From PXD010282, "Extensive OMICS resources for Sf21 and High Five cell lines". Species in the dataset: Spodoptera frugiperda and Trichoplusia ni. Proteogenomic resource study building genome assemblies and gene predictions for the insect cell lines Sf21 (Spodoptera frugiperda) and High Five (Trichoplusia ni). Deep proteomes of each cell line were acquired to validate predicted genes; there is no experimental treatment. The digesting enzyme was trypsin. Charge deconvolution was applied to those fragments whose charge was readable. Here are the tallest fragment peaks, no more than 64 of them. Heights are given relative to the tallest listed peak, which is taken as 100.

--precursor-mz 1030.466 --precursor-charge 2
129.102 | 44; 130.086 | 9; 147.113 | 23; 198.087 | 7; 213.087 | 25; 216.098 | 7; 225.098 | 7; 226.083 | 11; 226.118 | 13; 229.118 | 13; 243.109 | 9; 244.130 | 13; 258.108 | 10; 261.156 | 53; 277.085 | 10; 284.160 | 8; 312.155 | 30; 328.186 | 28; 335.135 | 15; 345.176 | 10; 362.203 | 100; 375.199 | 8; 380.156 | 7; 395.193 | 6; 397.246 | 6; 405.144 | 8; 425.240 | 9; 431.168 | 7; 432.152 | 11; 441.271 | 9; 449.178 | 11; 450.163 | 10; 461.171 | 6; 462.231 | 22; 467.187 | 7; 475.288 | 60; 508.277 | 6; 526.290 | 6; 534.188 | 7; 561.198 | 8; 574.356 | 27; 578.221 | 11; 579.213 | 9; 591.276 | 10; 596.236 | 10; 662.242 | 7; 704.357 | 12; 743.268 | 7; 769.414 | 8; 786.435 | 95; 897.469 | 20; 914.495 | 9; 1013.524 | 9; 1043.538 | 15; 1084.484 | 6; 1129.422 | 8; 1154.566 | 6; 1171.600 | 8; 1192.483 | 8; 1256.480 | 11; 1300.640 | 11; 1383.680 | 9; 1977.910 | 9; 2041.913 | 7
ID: QNGPSEM(ox)EQEQPDVITNK
Confidence: very high
PTMs: oxidation on M7; Formula: C83H134N24O35S; Calculated mass: 2058.9164 Da; Explained intensity: 76%; Backbone bonds with an ion: 11 of 17; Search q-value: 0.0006; Protein match: Vacuolar protein sorting-associated protein 26 (LOC118277035, A0A2H1WUD2); Residues: 357-374
Fragment annotation:
129.102 | 44 <y1-H2O>; 130.086 | 9 <y1-NH3>; 147.113 | 23 <y1>; 198.087 | 7 <internal TN-H2O>; 213.087 | 25 <internal PD>; 216.098 | 7 <internal TN>; 225.098 | 7 <b2-H2O>; 226.083 | 11 <b2-NH3>; 226.118 | 13 <internal QP>; 229.118 | 13 <unassigned>; 243.109 | 9 <b2>; 244.130 | 13 <y2-NH3>; 258.108 | 10 <internal EQ>; 261.156 | 53 <y2>; 277.085 | 10 <internal EM(ox)>; 284.160 | 8 <unassigned>; 312.155 | 30 <internal PDV>; 328.186 | 28 <internal DVI>; 335.135 | 15 <unassigned>; 345.176 | 10 <y3-NH3>; 362.203 | 100 <y3>; 375.199 | 8 <unassigned>; 380.156 | 7 <b4-NH3>; 395.193 | 6 <unassigned>; 397.246 | 6 <unassigned>; 405.144 | 8 <internal M(ox)EQ>; 425.240 | 9 <internal PDVI>; 431.168 | 7 <unassigned>; 432.152 | 11 <unassigned>; 441.271 | 9 <unassigned>; 449.178 | 11 <unassigned>; 450.163 | 10 <unassigned>; 461.171 | 6 <internal PSEM(ox)>; 462.231 | 22 <unassigned>; 467.187 | 7 <b5-NH3>; 475.288 | 60 <y4>; 508.277 | 6 <unassigned>; 526.290 | 6 <internal PDVIT>; 534.188 | 7 <internal EM(ox)EQ>; 561.198 | 8 <unassigned>; 574.356 | 27 <y5>; 578.221 | 11 <unassigned>; 579.213 | 9 <unassigned>; 591.276 | 10 <unassigned>; 596.236 | 10 <b6-NH3>; 662.242 | 7 <unassigned>; 704.357 | 12 <unassigned>; 743.268 | 7 <b7-NH3>; 769.414 | 8 <y7-NH3>; 786.435 | 95 <y7>; 897.469 | 20 <y8-NH3>; 914.495 | 9 <y8>; 1013.524 | 9 <unassigned>; 1043.538 | 15 <y9>; 1084.484 | 6 <unassigned>; 1129.422 | 8 <unassigned>; 1154.566 | 6 <y10-NH3>; 1171.600 | 8 <y10>; 1192.483 | 8 <unassigned>; 1256.480 | 11 <b11-H2O>; 1300.640 | 11 <y11>; 1383.680 | 9 <y12-CH4SO>; 1977.910 | 9 <unassigned>; 2041.913 | 7 <unassigned>